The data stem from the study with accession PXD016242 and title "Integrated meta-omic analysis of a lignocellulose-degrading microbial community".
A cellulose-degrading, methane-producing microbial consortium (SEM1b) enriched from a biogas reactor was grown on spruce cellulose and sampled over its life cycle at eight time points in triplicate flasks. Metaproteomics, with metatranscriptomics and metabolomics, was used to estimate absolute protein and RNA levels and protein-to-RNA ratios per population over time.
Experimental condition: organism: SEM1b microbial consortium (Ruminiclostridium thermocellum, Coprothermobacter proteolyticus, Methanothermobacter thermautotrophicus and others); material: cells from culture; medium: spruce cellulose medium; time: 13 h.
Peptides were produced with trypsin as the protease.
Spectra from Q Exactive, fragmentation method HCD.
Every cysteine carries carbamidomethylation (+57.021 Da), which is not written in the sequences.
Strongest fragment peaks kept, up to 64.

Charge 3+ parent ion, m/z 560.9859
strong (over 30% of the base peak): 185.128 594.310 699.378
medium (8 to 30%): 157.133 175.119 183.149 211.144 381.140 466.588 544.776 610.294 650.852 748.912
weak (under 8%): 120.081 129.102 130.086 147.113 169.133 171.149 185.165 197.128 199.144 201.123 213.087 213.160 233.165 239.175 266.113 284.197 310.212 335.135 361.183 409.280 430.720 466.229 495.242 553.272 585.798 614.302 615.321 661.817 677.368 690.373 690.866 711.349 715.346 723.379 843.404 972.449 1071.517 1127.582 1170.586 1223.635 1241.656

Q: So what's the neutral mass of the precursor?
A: That works out to 1679.936 Da: (m/z − 1.00728) × 3.

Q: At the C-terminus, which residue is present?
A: Arginine [R].

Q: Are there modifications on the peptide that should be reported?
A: No modifications to list.

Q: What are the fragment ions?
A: a2 at 157.133, internal VP-CO at 169.133, internal VV-CO at 171.149, y1 at 175.119, internal PI-CO at 183.149, b2 at 185.128, internal LV-CO at 185.165, internal VP at 197.128, internal VV at 199.144, internal PI at 211.144, internal LV at 213.160, b3 at 284.197, internal LVP at 310.212, y3 at 361.183, internal VPIV at 409.280, y7++ at 430.720, y12+++ at 466.588, y8++ at 495.242, y9++ at 544.776, y10-NH3++ at 585.798, y10++ at 594.310, y5-NH3 at 614.302, y11++ at 650.852, y12-H2O++ at 690.373, y12-NH3++ at 690.866, y12++ at 699.378, y6-NH3 at 715.346, y13++ at 748.912, y7-NH3 at 843.404, y8-NH3 at 972.449, y9-NH3 at 1071.517, y10-NH3 at 1170.586

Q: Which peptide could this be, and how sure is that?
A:
  ALVPIVVEQTNRGER: near certain, 99%